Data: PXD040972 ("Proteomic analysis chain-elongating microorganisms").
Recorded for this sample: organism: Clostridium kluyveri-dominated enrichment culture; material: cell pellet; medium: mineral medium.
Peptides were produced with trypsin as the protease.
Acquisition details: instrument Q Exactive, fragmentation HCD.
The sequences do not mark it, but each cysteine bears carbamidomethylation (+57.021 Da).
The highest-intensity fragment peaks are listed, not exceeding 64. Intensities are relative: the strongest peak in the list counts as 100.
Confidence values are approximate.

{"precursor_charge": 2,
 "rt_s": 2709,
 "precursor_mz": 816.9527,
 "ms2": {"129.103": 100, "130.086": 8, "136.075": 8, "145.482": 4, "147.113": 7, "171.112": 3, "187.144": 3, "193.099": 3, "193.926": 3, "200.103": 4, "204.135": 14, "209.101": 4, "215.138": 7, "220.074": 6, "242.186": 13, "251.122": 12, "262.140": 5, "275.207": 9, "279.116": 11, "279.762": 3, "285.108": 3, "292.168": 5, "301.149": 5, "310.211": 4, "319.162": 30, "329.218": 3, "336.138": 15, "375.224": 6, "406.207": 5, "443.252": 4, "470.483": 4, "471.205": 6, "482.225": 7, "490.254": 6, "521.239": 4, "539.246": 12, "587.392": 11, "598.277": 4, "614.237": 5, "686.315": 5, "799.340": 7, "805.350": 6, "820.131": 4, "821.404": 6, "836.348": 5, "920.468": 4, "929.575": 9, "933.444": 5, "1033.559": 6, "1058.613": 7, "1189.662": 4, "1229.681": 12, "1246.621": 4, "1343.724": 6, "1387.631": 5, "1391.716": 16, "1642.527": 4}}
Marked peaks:
147.113  y1
275.207  y2
587.392  y5
929.575  y8
1058.613  y9
1189.662  y10
1391.716  y12
242.186  b2
329.218  b3
933.444  b8
129.103  y1-18
130.086  y1-17
686.315  b6-18
Proposed peptide: LKSDMETQIAQLKK (0.99)
Formula: C70H125N19O23S
Theoretical neutral mass: 1631.8916 Da
Mass error: -0.5 ppm
Share of listed intensity explained: 41%
Bond coverage: 9 of 13
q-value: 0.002